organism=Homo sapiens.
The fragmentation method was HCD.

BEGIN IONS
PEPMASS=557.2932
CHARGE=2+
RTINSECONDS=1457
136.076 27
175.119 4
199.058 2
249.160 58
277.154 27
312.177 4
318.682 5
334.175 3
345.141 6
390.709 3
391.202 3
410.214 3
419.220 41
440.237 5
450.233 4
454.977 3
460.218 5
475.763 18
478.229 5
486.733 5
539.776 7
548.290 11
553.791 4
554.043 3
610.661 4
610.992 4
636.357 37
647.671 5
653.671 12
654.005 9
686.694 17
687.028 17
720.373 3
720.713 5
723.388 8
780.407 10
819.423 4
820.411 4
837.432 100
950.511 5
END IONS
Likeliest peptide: YLGGSPVQHR
Assignment confidence: 0.99
Molecular formula: C49H76N16O14
Monoisotopic mass: 1112.5727 Da
Precursor mass error: -0.8 ppm
Protein's organism: Homo sapiens
Precursor neutral mass: 1112.572 Da
Ions assigned:
Imm-Y	136.076
y1	175.119
a2	249.160
b2	277.154
y2	312.177
y5^2+	318.682
b3	334.175
y7^2+	390.709
y8-H2O^2+	410.214
y8^2+	419.220
y3	440.237
a5	450.233
b5-H2O	460.218
y9^2+	475.763
b5	478.229
p-H2O^2+	548.290
y5	636.357
y6	723.388
y7	780.407
y8-H2O	819.423
y8-NH3	820.411
y8	837.432
y9	950.511